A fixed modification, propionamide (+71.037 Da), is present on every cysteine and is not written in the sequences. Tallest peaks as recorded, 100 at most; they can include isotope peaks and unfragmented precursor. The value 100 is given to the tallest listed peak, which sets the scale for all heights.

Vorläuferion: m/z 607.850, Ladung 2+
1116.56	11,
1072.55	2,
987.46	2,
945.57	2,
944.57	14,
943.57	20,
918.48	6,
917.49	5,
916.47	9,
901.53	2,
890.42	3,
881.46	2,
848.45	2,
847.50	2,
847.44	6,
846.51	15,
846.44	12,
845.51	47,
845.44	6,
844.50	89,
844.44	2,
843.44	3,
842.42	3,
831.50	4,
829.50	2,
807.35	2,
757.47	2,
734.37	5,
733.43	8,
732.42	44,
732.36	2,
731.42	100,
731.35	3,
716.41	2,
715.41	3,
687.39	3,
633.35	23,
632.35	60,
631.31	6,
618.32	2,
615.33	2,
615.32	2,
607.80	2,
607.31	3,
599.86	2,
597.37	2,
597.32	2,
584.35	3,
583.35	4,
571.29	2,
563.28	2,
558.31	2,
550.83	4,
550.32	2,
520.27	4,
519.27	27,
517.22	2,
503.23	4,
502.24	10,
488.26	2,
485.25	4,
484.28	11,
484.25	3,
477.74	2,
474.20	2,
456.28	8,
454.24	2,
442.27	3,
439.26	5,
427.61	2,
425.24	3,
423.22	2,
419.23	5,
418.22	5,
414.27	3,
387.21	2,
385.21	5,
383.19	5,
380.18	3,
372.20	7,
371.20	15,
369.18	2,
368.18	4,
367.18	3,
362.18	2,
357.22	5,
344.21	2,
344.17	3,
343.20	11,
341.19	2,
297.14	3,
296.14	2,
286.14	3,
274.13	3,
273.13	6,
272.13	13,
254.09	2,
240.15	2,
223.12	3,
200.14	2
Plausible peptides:
1. GDVVIVLTGWR | firm, 99%
Modified residues: none
Intensity explained: 69%
Bond coverage: 6 of 10
Taxon: Homo sapiens
Neutral mass: 1213.685 Da
Order not fixed by the main ion series: G1-V3, G9-R11
Fragment assignments:
y3	418.22
y4	519.27
y5	632.35
y6	731.42
y7	844.50
y8	943.57
b3	272.13
b4	371.20
b5	484.28
b6	583.35
y2-NH3	344.17
y4-NH3	502.24
y5-NH3	615.33
y6-H2O++	357.22
a4	343.20
a5	456.28
b4 isotope	372.20
b6 isotope	584.35
y5 isotope	633.35
y6 isotope	732.42
y6 2nd isotope	733.43
y7 isotope	845.51
y7 2nd isotope	846.51
y8 isotope	944.57
y8 2nd isotope	945.57

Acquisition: The sample was obtained from Homo sapiens. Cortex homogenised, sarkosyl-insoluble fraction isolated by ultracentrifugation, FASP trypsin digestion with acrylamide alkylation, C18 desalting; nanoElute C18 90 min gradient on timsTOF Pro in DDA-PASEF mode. Sample conditions: material: cerebral cortex; clinical group: chronic traumatic encephalopathy; extract: sarkosyl-insoluble fraction. The sample was digested using trypsin. The instrument used was timsTOF Pro.